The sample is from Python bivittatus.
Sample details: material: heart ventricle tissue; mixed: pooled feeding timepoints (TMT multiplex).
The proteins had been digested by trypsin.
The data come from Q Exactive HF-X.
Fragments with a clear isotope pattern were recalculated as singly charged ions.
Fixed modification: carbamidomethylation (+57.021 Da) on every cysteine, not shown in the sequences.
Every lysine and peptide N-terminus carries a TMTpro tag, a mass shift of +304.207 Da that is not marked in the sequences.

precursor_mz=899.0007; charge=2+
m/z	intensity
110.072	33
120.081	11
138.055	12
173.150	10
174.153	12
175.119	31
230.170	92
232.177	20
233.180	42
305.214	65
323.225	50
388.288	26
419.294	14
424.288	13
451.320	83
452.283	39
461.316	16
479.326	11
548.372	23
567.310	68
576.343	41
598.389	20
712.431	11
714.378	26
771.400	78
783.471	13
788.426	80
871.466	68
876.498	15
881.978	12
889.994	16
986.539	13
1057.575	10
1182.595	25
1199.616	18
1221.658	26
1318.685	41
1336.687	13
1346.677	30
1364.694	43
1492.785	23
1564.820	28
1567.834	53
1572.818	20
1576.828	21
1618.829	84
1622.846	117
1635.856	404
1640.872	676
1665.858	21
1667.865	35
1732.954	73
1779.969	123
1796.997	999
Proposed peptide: RDFGSFANFK
Confidence: very likely
Chemical formula: C71[13C]14H127N17[15N]4O21; Theoretical neutral mass: 1795.9866 Da; Cleavages seen: 6 of 9; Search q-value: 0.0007; Source protein: Superoxide dismutase (SOD2, A0A9F5N3J9); Location: 127-136; Protein's organism: Python bivittatus; Observed mass: 1795.987 Da; Residues the ladder does not order: F3-F6
Assignments:
1796.997,precursor
451.320,y1
305.214,intact tag
1318.685,y9-18
576.343,b2
1346.677,b9
1221.658,y8
1182.595,b8-17
598.389,y2
1199.616,b8
889.994,precursor-18^2
461.316,b1
783.471,y4
1336.687,y9
120.081,immonium F
712.431,y3